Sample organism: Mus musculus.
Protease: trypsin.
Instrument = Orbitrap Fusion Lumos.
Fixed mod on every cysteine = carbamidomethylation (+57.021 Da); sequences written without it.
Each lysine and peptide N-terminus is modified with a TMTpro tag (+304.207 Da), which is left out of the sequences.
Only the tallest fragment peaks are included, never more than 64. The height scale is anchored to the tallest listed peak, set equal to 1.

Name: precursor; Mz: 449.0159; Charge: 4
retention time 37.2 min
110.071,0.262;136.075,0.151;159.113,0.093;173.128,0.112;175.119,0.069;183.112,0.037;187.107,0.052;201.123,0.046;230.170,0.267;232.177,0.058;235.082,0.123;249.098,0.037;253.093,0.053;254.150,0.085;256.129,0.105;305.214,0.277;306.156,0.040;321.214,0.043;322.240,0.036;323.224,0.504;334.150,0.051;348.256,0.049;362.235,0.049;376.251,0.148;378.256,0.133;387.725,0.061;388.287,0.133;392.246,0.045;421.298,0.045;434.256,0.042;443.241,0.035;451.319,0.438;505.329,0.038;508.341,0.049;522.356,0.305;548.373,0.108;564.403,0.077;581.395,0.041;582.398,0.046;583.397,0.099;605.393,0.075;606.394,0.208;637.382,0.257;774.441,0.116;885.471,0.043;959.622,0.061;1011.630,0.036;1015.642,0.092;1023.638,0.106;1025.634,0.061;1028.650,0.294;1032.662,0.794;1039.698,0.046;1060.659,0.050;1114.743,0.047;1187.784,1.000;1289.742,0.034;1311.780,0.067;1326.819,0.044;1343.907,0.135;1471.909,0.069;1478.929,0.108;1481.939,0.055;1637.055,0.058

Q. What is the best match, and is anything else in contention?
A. LSSVVTQHDAK 98%

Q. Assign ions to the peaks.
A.
  451.319 y1
  522.356 y2
  637.382 y3
  774.441 y4
  387.725 y4++
  505.329 b2
  885.471 y5-NH3
  443.241 y5-NH3++
  110.071 immonium H
  305.214 whole tag

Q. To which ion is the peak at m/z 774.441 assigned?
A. m/z 774.441 is due to y4, that is, the last 4 residues (HDAK), charge 1+.

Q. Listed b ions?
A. b2.

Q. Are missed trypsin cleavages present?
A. None were missed.